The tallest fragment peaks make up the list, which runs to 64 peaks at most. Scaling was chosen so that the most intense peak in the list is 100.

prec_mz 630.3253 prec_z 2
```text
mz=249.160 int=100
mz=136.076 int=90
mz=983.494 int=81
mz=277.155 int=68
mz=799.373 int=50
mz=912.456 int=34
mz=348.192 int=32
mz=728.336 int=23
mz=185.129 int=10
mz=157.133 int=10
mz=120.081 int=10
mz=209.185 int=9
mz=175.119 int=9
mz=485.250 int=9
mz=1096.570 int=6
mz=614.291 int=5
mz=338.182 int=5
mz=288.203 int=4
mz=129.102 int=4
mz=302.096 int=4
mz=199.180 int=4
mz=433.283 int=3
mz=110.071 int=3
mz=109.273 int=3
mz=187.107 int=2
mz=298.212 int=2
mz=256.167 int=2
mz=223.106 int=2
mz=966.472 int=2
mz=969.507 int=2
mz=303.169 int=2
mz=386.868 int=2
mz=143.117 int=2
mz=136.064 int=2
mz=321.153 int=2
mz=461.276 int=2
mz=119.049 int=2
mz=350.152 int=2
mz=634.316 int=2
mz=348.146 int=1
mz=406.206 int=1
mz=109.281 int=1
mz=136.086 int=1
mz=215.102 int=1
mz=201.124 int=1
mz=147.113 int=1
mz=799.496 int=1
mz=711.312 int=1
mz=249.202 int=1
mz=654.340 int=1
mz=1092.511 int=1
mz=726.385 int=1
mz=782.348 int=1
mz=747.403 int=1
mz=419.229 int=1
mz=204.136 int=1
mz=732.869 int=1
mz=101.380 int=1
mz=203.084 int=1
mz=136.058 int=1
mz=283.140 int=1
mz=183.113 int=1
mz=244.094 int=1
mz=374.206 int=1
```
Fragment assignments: 175.119 = y1 +R | 338.182 = y2 +Y | 485.250 = y3 +F | 614.291 = y4 +E | 728.336 = y5 +N | 799.373 = y6 +A | 912.456 = y7 +L | 983.494 = y8 +A | 1096.570 = y9 +L | 277.155 = b2 +YL | 348.192 = b3 +A | 461.276 = b4 +L | 321.153 = y2-NH3 | 711.312 = y5-NH3 | 782.348 = y6-NH3 | 966.472 = y8-NH3 | 249.160 = a2 | 433.283 = a4 | 157.133 = int. LA-CO | 185.129 = int. LA | 244.094 = int. NE | 256.167 = int. ALA | 298.212 = int. LAL | 120.081 = imm F | 136.076 = imm Y
Proposed sequence: YLALANEFYR
Posterior probability: 0.99
Mass error: +1.1 ppm; Matched intensity: 88%; Backbone bonds with an ion: 9 of 9

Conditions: Sample source (organism): Arabidopsis thaliana. Sample details: strain: Columbia-0; genotype: wild type. The enzyme used for digestion was trypsin. The measurements used Q Exactive HF as the mass spectrometer and HCD for fragmentation.